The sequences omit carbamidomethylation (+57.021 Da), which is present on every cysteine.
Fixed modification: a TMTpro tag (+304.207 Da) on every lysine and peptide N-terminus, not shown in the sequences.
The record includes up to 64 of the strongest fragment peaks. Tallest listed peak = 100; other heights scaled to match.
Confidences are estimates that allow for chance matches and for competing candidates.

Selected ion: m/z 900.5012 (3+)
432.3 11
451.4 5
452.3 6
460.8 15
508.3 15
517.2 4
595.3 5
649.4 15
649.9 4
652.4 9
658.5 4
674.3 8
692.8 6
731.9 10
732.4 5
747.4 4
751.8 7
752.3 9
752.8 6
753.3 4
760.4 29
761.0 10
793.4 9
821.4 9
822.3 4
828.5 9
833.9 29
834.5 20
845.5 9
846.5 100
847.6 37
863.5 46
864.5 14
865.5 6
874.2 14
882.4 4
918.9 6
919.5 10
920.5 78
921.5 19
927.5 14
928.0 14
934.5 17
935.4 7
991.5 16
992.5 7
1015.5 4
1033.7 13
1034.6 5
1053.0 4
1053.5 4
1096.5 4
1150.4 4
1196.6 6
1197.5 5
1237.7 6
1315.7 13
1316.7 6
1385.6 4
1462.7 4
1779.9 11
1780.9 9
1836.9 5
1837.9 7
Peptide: LDLTVPEGSVFGFLGPNGSGK
How sure: very high, 99%
Also possible: nothing close
Formula: C111[13C]14H197N25[15N]4O36
Calculated monoisotopic mass: 2698.4827 Da
Explained intensity: 71%
Backbone bonds with an ion: 12 of 20
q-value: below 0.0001
Taxon: Streptomyces formicae
Stretches of unproven order: L1-T4, P6-V10, P16-N17
Identified fragments:
432.3 11 y(6)++
451.4 5 y(1)
452.3 6 ?
460.8 15 y(7)++
508.3 15 y(2)
517.2 4 y(8)++
595.3 5 y(3)
649.4 15 b(10)-H2O++
649.9 4 ?
652.4 9 y(4)
658.5 4 b(10)++
674.3 8 ?
692.8 6 y(11)++
731.9 10 b(11)++
732.4 5 ?
747.4 4 b(4)
751.8 7 ?
752.3 9 ?
752.8 6 ?
753.3 4 ?
760.4 29 b(12)++
761.0 10 ?
793.4 9 ?
821.4 9 ?
822.3 4 ?
828.5 9 b(5)-H2O
833.9 29 b(13)++
834.5 20 ?
845.5 9 y(6)-H2O
846.5 100 b(5)
847.6 37 b(5) iso1
863.5 46 y(6)
864.5 14 y(6) iso1
865.5 6 ?
874.2 14 ?
882.4 4 ?
918.9 6 ?
919.5 10 b(15)++
920.5 78 y(7)
921.5 19 y(7) iso1
927.5 14 y(16)++
928.0 14 ?
934.5 17 ?
935.4 7 ?
991.5 16 ?
992.5 7 ?
1015.5 4 ?
1033.7 13 y(8)
1034.6 5 y(8) iso1
1053.0 4 b(18)++
1053.5 4 ?
1096.5 4 b(19)++
1150.4 4 ?
1196.6 6 ?
1197.5 5 ?
1237.7 6 y(10)
1315.7 13 b(10)
1316.7 6 b(10) iso1
1385.6 4 ?
1462.7 4 b(11)
1779.9 11 b(14)
1780.9 9 b(14) iso1
1836.9 5 ?
1837.9 7 ?

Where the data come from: Sample organism: Streptomyces formicae. Sample details: material: whole-cell biomass; medium: SFM agar; time: 5 days growth. Protease used: trypsin. Recorded with CID fragmentation (instrument: Orbitrap Eclipse). MS2 resolution: low (0.5 m/z tolerance).